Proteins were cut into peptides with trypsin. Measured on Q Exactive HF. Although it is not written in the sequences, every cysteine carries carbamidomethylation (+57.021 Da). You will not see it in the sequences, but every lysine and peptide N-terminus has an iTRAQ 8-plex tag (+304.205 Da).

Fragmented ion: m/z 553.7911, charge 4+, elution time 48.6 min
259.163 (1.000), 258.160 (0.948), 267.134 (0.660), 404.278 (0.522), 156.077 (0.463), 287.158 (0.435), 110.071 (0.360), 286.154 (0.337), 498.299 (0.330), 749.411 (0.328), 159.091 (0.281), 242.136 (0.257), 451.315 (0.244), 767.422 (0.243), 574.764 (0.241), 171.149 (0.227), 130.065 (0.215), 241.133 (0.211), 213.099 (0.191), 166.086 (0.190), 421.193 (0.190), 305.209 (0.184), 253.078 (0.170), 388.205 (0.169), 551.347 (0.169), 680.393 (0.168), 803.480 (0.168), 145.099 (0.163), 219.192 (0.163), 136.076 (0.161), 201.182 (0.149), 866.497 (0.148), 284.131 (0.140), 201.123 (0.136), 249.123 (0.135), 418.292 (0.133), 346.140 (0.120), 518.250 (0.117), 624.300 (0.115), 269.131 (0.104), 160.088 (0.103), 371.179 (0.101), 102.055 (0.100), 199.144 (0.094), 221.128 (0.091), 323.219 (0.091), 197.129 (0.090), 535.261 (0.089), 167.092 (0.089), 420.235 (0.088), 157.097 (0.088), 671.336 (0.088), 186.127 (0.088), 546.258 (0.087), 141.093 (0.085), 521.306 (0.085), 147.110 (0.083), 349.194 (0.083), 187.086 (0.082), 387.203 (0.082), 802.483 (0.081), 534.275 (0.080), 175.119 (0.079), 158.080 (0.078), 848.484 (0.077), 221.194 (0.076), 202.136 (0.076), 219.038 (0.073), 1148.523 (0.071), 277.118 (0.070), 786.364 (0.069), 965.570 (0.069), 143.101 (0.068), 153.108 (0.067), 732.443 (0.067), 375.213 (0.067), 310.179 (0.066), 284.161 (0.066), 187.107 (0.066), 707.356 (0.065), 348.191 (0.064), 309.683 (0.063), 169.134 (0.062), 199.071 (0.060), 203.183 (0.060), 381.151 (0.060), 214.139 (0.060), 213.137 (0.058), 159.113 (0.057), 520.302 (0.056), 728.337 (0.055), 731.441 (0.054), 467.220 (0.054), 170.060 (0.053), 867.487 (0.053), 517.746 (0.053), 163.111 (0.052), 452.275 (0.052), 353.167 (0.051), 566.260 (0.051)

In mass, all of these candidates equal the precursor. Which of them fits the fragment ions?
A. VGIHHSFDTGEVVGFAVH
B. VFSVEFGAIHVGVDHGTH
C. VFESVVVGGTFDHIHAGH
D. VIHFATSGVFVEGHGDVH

C; VFESVVVGGTFDHIHAGH. Counting the matched b and y ions gives 2 for A, 4 for B, 19 for C and 2 for D.

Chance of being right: 0.99
Peak assignments: 102.06 (immonium E) | 110.07 (immonium H) | 156.08 (y1) | 213.10 (y2) | 284.13 (y3) | 404.28 (b1) | 421.19 (y4) | 467.22 (y8++) | 517.75 (y9++) | 534.28 (y5) | 546.26 (y10++) | 551.35 (b2) | 574.76 (y11++) | 624.30 (y12++) | 671.34 (y6) | 680.39 (b3) | 749.41 (b4-H2O) | 767.42 (b4) | 786.36 (y7) | 848.48 (b5-H2O) | 866.50 (b5) | 965.57 (b6) | 1148.52 (y11)